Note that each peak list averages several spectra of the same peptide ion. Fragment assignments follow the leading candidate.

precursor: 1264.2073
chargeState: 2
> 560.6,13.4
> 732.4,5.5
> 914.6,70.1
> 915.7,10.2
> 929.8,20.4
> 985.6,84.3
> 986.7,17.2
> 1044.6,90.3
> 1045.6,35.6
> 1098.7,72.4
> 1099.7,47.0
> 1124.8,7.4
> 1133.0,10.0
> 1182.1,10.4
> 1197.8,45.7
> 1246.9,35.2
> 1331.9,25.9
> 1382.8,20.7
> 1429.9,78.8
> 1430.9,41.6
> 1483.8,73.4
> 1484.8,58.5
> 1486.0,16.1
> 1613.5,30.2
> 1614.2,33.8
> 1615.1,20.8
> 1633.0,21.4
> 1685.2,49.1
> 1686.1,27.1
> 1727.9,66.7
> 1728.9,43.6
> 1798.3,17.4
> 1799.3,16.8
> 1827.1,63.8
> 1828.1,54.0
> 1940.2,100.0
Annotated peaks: 560.6 -> a3, 914.6 -> y8, 915.7 -> y8 M+1, 929.8 -> b6, 985.6 -> y9, 986.7 -> y9 M+1, 1044.6 -> b7, 1045.6 -> b7 M+1, 1098.7 -> y10, 1099.7 -> y10 M+1, 1197.8 -> y11, 1382.8 -> y13, 1429.9 -> b11, 1430.9 -> b11 M+1, 1483.8 -> y14, 1484.8 -> y14 M+1, 1614.2 -> b13, 1615.1 -> b13 M+1, 1685.2 -> b14, 1686.1 -> b14 M+1, 1727.9 -> y16, 1728.9 -> y16 M+1, 1798.3 -> b15, 1799.3 -> b15 M+1, 1827.1 -> y17, 1828.1 -> y17 M+1, 1940.2 -> y18
Best match: [+304.2054]-ALVIVEDTNAVLAALASSFYR
Posterior probability: 99%
Next best: -
Mods: an iTRAQ 8-plex tag on the N-terminus
Molecular formula: C108[13C]7H187N28[15N]O34
Bond coverage: 12 of 20
From protein: UDP-N-acetylmuramoyl-L-alanyl-D-glutamate--2,6-diaminopimelate ligase MurE homolog, chloroplastic (MURE, F4I3P9)
Organism: Arabidopsis thaliana
Residues the ladder does not order: A1-V3, N9-A10, A16-R21

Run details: The sample derives from Arabidopsis thaliana. Fragmentation = CID. The fragment scans are low resolution (about ±0.5 m/z).